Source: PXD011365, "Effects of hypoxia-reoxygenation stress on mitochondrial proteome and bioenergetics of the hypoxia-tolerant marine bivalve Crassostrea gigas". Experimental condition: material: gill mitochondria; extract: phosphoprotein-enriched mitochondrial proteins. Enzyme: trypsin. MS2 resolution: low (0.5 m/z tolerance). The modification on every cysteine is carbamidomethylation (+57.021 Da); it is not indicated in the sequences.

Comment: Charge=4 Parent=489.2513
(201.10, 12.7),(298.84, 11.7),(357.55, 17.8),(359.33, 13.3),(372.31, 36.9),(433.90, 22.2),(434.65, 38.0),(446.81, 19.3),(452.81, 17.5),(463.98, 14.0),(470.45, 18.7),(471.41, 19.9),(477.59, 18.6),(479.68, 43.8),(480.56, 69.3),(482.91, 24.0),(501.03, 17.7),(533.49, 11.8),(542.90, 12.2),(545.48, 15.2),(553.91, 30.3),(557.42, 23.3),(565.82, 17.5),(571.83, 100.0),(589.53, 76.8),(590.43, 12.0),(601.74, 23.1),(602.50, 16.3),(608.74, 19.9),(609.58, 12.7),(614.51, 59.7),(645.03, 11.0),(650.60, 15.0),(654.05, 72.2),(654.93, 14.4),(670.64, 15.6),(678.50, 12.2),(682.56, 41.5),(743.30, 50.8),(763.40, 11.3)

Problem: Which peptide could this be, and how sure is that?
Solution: LKDIEQNIEKEEHSNK
How sure: very high, 99%

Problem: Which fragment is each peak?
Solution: y8++ (501.03), y9++ (557.42), y11++ (678.50), y14+++ (571.83), b3 (357.55), b4 (470.45), y9+++ or y6++ (372.31), b9-H2O++ or y13+++ (533.49), y5 or y10++ (614.51), y12++ or y6 (743.30)

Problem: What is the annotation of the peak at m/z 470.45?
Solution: That peak, m/z 470.45, is b4: the first 4 residues (LKDI), charge 1+.

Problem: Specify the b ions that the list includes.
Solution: b3 and b4.

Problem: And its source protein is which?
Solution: t-SNARE coiled-coil homology domain-containing protein (A0A8W8JYH1), residues 97 to 112; it is shared, with other genes numbering 1.

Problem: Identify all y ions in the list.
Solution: y8, y9, y11 and y14.